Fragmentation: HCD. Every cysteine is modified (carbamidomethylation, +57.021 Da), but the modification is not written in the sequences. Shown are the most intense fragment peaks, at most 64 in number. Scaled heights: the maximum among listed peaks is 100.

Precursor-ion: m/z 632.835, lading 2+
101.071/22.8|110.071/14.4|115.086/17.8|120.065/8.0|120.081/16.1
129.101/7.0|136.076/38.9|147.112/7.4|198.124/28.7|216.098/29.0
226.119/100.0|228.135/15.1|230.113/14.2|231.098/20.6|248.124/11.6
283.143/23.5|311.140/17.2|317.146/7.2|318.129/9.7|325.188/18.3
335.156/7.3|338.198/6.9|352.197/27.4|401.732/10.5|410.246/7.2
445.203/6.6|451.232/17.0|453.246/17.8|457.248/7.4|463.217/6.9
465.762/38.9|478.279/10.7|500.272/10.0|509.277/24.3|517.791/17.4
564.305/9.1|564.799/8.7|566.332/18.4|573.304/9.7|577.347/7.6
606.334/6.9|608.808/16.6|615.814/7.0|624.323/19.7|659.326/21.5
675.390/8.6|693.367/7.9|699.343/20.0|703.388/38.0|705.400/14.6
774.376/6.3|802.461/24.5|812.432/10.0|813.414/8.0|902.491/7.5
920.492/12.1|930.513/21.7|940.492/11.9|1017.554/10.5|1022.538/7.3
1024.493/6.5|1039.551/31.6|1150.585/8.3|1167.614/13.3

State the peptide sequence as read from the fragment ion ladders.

Precursor (2+) at m/z 632.835: neutral mass 1263.655 Da.

y-ion series, C-terminus onward, starting at 19.018 (water plus a proton):
y1 120.065: +101.047 = T
y2 248.124: +128.059 = Q
y3 335.156: +87.032 = S
y4 463.217: +128.061 = Q
y6 699.343: +236.126 = perhaps H + V (order unknown)
y7 812.432: +113.089 = L/I
y8 940.492: +128.060 = Q
y9 1039.551: +99.059 = V
y10 1167.614: +128.063 = Q
Difference between MH+ and the last y ion: 97.05 = P

b fragments, read from the N-terminus, starting with one proton (1.007):
b2 226.119: +225.112 = perhaps P + Q (order unknown)
b3 325.188: +99.069 = V
b4 453.246: +128.058 = Q
b5 566.332: +113.086 = L/I
b6 703.388: +137.056 = H
b7 802.461: +99.073 = V
b8 930.513: +128.052 = Q
b9 1017.554: +87.041 = S
Mass difference, last b ion to MH+ minus H2O: 229.10 = perhaps Q + T (order unknown)

The peptide in the match is PQVQLHVQSQT, at 1263.657 Da by calculation. These steps cannot tell L from I.

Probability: 99%
What each peak is:
101.071 Imm-Q
110.071 Imm-H
120.065 y1
198.124 a2
216.098 internal QS
226.119 b2
228.135 internal QV
230.113 y2-H2O
231.098 y2-NH3
248.124 y2
317.146 y3-H2O
318.129 y3-NH3
325.188 b3
335.156 y3
352.197 b6++
401.732 b7++
445.203 y4-H2O
453.246 b4
457.248 b8-NH3++
463.217 y4
465.762 b8++
478.279 internal VQLH
500.272 b9-H2O++
509.277 b9++
564.305 b10-H2O++
564.799 b10-NH3++
566.332 b5
573.304 b10++
624.323 prec-NH3++
675.390 a6
699.343 y6
703.388 b6
802.461 b7
812.432 y7
930.513 b8
940.492 y8
1017.554 b9
1022.538 y9-NH3
1039.551 y9
1150.585 y10-NH3
1167.614 y10